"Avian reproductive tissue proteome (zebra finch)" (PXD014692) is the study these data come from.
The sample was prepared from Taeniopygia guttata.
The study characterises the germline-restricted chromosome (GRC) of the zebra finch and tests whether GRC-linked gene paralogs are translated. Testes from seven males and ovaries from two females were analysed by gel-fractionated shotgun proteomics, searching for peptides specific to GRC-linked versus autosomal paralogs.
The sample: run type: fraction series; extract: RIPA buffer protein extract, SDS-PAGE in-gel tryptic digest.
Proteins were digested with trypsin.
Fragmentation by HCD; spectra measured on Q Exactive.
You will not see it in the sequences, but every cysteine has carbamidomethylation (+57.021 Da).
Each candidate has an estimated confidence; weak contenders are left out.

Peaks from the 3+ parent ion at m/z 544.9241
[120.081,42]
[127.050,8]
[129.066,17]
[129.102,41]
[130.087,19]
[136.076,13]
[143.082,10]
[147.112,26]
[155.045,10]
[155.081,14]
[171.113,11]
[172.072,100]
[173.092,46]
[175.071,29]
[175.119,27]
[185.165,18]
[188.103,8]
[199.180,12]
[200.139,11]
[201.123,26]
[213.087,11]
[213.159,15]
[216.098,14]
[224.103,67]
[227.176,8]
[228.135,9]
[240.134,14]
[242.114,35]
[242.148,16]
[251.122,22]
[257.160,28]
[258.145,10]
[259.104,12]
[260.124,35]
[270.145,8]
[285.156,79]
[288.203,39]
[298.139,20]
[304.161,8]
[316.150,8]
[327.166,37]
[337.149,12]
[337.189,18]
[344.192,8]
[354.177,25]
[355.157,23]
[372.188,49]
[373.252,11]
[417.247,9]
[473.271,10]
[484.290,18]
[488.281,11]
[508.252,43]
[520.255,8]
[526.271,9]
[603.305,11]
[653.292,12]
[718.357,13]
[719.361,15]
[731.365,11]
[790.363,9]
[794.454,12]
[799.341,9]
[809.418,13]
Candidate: DSLLVEGEHSM[+31.9898]DLR - 40%
Precursor neutral mass: 1631.750 Da
Ion assignments: 175.071 -> a2+, 175.119 -> y1+, 288.203 -> y2+, 298.139 -> b3-H2O+, 316.150 -> b3+, 653.292 -> y5+